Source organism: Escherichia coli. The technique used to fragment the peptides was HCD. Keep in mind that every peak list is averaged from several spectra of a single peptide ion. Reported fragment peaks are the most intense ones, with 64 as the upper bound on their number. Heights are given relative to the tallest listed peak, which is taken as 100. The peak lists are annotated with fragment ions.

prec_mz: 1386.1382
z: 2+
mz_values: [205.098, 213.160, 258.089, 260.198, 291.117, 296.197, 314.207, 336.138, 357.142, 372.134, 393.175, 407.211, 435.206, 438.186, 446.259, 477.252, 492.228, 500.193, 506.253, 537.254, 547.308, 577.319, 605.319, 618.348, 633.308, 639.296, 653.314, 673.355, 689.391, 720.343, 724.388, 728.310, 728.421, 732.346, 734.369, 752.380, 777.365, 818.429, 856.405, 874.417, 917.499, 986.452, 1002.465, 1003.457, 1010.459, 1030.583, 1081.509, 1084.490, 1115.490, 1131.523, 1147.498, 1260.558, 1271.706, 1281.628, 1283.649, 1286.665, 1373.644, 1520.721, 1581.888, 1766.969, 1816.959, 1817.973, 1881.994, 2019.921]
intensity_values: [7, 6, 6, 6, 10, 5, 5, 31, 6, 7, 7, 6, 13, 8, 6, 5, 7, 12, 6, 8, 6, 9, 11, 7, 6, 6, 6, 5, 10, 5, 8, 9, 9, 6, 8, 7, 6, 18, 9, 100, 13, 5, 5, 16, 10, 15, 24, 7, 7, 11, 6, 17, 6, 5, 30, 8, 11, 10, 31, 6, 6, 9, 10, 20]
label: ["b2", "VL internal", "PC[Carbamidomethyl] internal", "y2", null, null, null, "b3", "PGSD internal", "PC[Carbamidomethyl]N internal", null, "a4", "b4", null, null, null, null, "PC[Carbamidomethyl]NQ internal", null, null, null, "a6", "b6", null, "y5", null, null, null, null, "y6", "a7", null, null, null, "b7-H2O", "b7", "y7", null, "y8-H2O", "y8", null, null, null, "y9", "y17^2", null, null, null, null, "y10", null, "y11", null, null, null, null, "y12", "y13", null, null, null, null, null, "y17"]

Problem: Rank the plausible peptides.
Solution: GFMVLGFPC[Carbamidomethyl]NQFLEQEPGSDEEIK
Conf.: near certain

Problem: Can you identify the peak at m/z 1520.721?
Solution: What appears at m/z 1520.721 is y13, namely the last 13 residues (FLEQEPGSDEEIK), charge 1+.

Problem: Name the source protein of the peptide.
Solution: Thioredoxin/glutathione peroxidase BtuE (btuE, P06610), residues 57 to 80.